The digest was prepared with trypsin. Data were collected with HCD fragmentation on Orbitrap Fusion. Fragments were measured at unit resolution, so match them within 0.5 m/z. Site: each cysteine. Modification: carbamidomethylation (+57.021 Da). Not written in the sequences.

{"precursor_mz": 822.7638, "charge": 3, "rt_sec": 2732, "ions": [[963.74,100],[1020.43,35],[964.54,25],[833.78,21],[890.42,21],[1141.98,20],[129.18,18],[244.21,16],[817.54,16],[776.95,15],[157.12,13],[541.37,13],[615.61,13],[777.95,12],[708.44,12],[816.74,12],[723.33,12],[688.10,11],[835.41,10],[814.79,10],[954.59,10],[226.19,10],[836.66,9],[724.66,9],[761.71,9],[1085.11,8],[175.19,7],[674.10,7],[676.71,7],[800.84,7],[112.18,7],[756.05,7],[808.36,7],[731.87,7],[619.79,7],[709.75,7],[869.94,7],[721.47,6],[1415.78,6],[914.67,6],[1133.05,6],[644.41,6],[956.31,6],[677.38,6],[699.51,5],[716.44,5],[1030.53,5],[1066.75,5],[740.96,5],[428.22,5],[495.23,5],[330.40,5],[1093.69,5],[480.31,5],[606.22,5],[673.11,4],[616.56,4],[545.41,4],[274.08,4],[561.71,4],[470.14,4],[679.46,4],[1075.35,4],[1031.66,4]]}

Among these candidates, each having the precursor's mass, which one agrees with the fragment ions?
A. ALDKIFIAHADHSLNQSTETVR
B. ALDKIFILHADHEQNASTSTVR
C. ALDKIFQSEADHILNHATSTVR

Choose B, ALDKIFILHADHEQNASTSTVR.

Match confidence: secure
Interpreted peaks: y1 175.19, y2 274.08, y7 721.47, y8 835.41, y11++ 615.61, y12++ 673.11, y13 1415.78, y13++ 708.44, y14++ 776.95, y15++ 833.78, y16++ 890.42, y17++ 963.74, y18++ 1020.43, y19+++ 723.33, y20++ 1141.98, y20+++ 761.71, b4 428.22, b5 541.37, b8 914.67, b12++ 688.10, y5-H2O 545.41, y13-H2O++ 699.51, y17-H2O++ 954.59, a2 or y1-H2O 157.12